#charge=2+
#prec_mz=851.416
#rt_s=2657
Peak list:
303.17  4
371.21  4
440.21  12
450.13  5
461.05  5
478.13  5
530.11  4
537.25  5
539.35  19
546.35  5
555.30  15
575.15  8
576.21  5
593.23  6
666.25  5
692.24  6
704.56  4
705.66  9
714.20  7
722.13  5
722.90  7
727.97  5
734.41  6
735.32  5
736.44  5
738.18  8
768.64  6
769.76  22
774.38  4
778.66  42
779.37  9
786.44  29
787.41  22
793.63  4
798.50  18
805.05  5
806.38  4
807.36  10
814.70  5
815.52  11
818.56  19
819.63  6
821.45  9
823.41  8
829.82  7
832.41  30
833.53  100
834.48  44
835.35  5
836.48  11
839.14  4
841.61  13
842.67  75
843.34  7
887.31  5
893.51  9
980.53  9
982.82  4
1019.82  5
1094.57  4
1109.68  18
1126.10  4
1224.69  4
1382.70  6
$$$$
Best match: QE[Carbamidomethyl]YDESGPSIVHRK - 0.35; or QEYD[Carbamidomethyl]ESGPSIVHRK - 0.20; or [Carbamidomethyl]-QEYDESGPSIVHRK - 0.10
Labelled peaks (best match):
  303.17 y2
  440.21 y3
  450.13 a3
  461.05 b3-NH3
  478.13 b3
  539.35 y4
  555.30 y10 2+
  575.15 b4-H2O
  593.23 b4
  722.13 b5
  778.66 b13 2+ or y13-H2O 2+
  818.56 y7-H2O
  819.63 y7-H2O iso1
  836.48 y7
  842.67 precursor-H2O 2+
  893.51 y8
  980.53 y9
  1109.68 y10
  1224.69 y11
  1382.70 b12-NH3

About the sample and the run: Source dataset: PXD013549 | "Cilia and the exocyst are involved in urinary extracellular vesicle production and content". Biological source: Canis lupus familiaris. Protein digestion was performed with trypsin. For these measurements the instrument was LTQ Orbitrap Elite. The fragment scans are low resolution (about ±0.5 m/z).